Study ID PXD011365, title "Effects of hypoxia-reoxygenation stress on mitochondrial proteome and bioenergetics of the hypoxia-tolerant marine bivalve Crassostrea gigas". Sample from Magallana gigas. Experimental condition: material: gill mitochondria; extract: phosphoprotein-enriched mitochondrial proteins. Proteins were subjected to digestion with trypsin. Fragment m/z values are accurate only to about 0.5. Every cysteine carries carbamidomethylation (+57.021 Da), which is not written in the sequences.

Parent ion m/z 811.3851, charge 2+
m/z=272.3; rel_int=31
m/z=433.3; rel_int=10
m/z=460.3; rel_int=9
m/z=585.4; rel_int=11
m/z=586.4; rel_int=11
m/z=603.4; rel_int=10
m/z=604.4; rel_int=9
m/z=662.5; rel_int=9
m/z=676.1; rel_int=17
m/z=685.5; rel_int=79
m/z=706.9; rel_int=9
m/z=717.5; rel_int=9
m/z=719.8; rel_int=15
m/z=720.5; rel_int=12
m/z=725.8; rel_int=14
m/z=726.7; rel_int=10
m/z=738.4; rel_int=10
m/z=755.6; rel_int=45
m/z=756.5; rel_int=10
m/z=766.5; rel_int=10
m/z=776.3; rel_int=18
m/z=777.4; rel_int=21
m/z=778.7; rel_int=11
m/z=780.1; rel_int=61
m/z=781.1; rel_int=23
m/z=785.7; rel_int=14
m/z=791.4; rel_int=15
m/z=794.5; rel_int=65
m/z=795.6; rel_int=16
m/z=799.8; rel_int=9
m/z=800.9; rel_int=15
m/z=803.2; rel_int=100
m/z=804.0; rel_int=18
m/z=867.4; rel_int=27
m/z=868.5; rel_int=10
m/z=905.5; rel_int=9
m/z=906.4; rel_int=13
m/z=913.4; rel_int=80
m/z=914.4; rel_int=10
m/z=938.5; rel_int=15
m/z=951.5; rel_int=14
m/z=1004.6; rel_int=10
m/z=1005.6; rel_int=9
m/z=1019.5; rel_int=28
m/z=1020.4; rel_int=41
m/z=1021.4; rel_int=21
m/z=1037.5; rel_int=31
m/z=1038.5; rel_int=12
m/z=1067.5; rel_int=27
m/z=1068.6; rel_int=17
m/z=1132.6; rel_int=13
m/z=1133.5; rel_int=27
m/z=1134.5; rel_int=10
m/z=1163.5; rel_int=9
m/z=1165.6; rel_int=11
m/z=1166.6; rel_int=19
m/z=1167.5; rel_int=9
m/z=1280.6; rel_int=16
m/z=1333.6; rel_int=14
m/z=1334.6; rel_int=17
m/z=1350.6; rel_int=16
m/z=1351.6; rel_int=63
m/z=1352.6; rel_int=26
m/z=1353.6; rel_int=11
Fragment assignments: 460.3 (y4), 662.5 (y6 +SD), 776.3 (y7 +N), 905.5 (y8 +E), 1019.5 (y9 +N), 1132.6 (y10 +L), 676.1 (y12^2 +AF), 603.4 (b6), 717.5 (b7 +N), 585.4 (b6-H2O), 272.3 (y2 or b3), 1333.6 (b13-NH3 or y12-NH3), 1350.6 (y12 or b13)
Assignment: TAVAFLNENSDGMPR
Confidence: confident, 99%
Modifications: none
Precursor error: -0.6 ppm
Matched intensity: 14%
Bonds covered: 7 of 14
Stretches of unproven order: T1-V3, A4-F5, S10-D11, G12-R15